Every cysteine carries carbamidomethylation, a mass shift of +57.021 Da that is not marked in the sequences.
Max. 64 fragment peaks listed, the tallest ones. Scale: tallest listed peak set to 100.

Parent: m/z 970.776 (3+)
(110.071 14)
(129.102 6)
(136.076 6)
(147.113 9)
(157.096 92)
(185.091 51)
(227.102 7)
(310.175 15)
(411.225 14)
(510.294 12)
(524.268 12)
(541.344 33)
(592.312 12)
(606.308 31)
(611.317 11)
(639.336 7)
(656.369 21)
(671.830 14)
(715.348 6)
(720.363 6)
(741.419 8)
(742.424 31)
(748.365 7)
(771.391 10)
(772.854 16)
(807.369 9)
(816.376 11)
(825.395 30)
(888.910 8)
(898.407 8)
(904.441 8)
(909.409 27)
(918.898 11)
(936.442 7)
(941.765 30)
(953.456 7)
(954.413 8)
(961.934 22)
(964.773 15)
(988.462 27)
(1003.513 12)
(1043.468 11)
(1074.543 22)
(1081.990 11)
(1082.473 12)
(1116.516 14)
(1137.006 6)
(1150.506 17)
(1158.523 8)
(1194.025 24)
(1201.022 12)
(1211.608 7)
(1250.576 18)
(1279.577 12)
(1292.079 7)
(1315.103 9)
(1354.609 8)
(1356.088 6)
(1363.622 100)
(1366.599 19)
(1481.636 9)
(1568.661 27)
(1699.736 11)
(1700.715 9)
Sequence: SPPEISHGVVAHMSDSYQYGEEVTYK [confident]
Mods: none
Elemental formula: C128H188N32O44S
Calculated mass: 2909.3178 Da
Backbone bonds with an ion: 22 of 25
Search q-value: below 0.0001
Species: Homo sapiens
Measured neutral mass: 2909.306 Da
Residues whose order the peaks leave open: E4-I5, G8-V9, G20-E21
Annotated peaks:
immonium H	110.07
y1-H2O	129.10
immonium Y	136.08
y1	147.11
a2	157.10
b2	185.09
PE internal	227.10
y2	310.18
y3	411.23
y4	510.29
b5	524.27
b12²⁺	606.31
y5	639.34
b13²⁺	671.83
b14²⁺	715.35
a7	720.36
b7	748.37
b15²⁺	772.85
b16-H2O²⁺	807.37
b16²⁺	816.38
y7	825.40
b17-H2O²⁺	888.91
b9	904.44
y24³⁺	909.41
y15²⁺	918.90
y25³⁺	941.77
y16²⁺	954.41
b18²⁺	961.93
precursor-H2O³⁺	964.77
y8	988.46
b10	1003.51
b19²⁺	1043.47
b11	1074.54
y19²⁺	1081.99
y9	1116.52
y20²⁺	1150.51
y21²⁺	1194.03
b22²⁺	1201.02
b12	1211.61
b23²⁺	1250.58
y10	1279.58
b24-H2O²⁺	1292.08
y23²⁺	1315.10
y24-H2O²⁺	1354.61
y24²⁺	1363.62
y11	1366.60
y12	1481.64
y13	1568.66
y14	1699.74

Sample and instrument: Origin (species): Homo sapiens. Recorded for this sample: material: colon biopsy tissue; clinical group: severe ulcerative colitis; treatment: none (no infliximab history). Cleavage enzyme: trypsin. Mass spectrometer: Orbitrap Exploris 480. Fragmentation method: HCD.